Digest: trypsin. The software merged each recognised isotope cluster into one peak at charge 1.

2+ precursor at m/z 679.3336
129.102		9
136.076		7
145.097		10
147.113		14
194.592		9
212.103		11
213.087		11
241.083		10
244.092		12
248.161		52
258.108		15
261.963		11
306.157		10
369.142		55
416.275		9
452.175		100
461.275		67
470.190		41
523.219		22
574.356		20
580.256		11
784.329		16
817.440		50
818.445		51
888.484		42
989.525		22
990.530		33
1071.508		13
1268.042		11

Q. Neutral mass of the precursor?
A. 1356.653 Da, the result of (m/z minus 1.00728) times 2.

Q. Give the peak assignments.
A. 129.10 y1-H2O, 147.11 y1, 213.09 a2, 241.08 b2, 244.09 int(NE), 248.16 y2, 258.11 int(EQ), 369.14 b3, 452.18 b4-H2O, 461.28 y4, 470.19 b4, 523.22 b5-H2O, 574.36 y5, 817.44 y7, 818.45 y7 13C, 888.48 y8, 989.53 y9

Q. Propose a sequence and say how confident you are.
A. {"[Gln->pyro-Glu]-QEQTANEINVTK": 0.99}

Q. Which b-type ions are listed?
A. b2, b3 and b4.

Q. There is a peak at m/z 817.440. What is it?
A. That peak, m/z 817.440, is y7: the last 7 residues (NEINVTK), charge 1+.

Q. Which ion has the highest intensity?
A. m/z: 452.175 | Ion: b4-H2O | Description: the first 4 residues (QEQT), charge 1+ after loss of water

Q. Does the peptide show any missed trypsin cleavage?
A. No, none.